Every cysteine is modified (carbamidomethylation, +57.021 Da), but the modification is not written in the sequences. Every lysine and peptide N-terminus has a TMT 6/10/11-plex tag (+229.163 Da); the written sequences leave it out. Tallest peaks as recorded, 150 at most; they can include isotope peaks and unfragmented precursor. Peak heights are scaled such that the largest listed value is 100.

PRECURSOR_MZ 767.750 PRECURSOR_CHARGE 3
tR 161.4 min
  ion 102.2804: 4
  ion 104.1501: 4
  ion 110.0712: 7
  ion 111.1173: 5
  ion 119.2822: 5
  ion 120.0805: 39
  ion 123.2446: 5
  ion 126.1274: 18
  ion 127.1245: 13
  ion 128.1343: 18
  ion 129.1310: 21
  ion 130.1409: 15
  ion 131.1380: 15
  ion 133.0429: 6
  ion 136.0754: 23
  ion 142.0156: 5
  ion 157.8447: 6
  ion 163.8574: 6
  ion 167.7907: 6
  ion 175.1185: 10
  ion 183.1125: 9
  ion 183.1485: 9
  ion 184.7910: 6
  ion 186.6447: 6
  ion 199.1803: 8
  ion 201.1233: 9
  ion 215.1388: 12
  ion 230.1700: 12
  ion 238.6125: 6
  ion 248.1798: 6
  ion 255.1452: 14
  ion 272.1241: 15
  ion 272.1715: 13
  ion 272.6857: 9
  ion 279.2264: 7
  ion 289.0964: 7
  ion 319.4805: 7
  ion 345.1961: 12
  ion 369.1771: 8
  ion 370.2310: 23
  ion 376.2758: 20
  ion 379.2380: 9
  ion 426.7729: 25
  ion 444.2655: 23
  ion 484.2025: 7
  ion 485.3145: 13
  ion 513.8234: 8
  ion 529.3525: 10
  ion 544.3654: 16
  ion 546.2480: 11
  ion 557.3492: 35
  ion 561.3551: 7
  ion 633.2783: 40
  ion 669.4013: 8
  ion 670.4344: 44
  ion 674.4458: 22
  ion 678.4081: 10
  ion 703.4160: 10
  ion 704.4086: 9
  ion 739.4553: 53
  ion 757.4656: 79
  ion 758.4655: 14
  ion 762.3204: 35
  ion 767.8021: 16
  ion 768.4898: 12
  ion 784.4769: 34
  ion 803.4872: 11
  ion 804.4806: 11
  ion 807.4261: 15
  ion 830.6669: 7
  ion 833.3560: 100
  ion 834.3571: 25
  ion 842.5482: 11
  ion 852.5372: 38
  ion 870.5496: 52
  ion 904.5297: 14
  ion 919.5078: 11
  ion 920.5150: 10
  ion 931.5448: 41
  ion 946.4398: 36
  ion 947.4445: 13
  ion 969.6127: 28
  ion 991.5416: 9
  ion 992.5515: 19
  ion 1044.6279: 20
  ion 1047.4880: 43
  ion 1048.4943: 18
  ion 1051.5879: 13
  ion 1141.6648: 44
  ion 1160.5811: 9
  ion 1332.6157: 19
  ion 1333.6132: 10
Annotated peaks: 175.1185 = y1; 272.1715 = y2; 546.2480 = y4; 633.2783 = y5; 762.3204 = y6; 833.3560 = y7; 946.4398 = y8; 1047.4880 = y9; 1160.5811 = y10; 1332.6157 = y12; 345.1961 = b1; 444.2655 = b2; 557.3492 = b3; 670.4344 = b4; 757.4656 = b5; 870.5496 = b6; 969.6127 = b7; 1141.6648 = b9; 255.1452 = y2-NH3; 739.4553 = b5-H2O; 852.5372 = b6-H2O; 529.3525 = a3; 183.1125 = internal LS-H2O; 201.1233 = internal LS; 215.1388 = internal LT; 272.1241 = internal VGD; 133.0429 = imm(C(cam)); 230.1700 = tag ion; 126.1274 = reporter ion; 127.1245 = reporter ion; 128.1343 = reporter ion; 129.1310 = reporter ion; 130.1409 = reporter ion; 131.1380 = reporter ion; 758.4655 = b5 iso1; 834.3571 = y7 iso1; 947.4445 = y8 iso1; 1048.4943 = y9 iso1; 1333.6132 = y12 iso1
Plausible peptides:
1. DVLLSIVGDLTIAESNCPR (near certain, 99%)
Cleavages seen: 16 of 18 | Source protein: Collagen type VI alpha 3 chain (COL6A3, A0ABI7X184) | Protein positions: 2217-2235 | Species: Felis catus | Stretches of unproven order: G8-D9, N16-C17

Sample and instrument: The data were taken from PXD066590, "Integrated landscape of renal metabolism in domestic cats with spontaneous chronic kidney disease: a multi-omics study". Sample species: Felis catus. Sample details: material: kidney medulla. The proteins had been digested by trypsin. Mass spectrometer used: Orbitrap Fusion Lumos.